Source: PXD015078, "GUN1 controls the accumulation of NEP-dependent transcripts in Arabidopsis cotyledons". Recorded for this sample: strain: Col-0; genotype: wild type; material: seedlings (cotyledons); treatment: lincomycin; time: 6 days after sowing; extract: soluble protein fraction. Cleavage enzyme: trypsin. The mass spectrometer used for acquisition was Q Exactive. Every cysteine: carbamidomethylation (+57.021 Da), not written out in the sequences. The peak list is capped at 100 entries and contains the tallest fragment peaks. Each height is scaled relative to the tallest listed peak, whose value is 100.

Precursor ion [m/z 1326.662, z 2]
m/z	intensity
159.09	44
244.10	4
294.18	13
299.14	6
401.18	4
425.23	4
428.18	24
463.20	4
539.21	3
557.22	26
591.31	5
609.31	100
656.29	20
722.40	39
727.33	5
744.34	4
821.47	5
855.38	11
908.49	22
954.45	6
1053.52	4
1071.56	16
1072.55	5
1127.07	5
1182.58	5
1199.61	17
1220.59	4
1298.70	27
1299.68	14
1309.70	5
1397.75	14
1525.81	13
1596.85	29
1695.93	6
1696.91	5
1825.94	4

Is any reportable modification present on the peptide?
No, nothing to report.

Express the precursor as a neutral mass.
Neutral mass = 2 × (m/z − 1.00728) = 2651.309 Da.

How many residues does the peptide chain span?
23 residues.

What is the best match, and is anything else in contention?
- DVWPSNEEVAQVVQYSVLPSMFK [99%]

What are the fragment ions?
159.09,imm W
244.10,internal NE
294.18,y2
299.14,internal PSN
401.18,b3
425.23,y3
428.18,internal PSNE
463.20,internal PSMF
557.22,internal PSNEE
591.31,y5-H2O
609.31,y5
656.29,internal PSNEEV
722.40,y6
821.47,y7
908.49,y8
1071.56,y9
1182.58,y10-NH3
1199.61,y10
1298.70,y11
1397.75,y12
1525.81,y13
1596.85,y14
1695.93,y15

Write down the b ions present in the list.
b3.

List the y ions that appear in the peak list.
y2, y3, y5, y6, y7, y8, y9, y10, y11, y12, y13, y14 and y15.

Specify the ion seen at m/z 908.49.
The peak at m/z 908.49 belongs to y8, i.e. the last 8 residues (SVLPSMFK), charge 1+.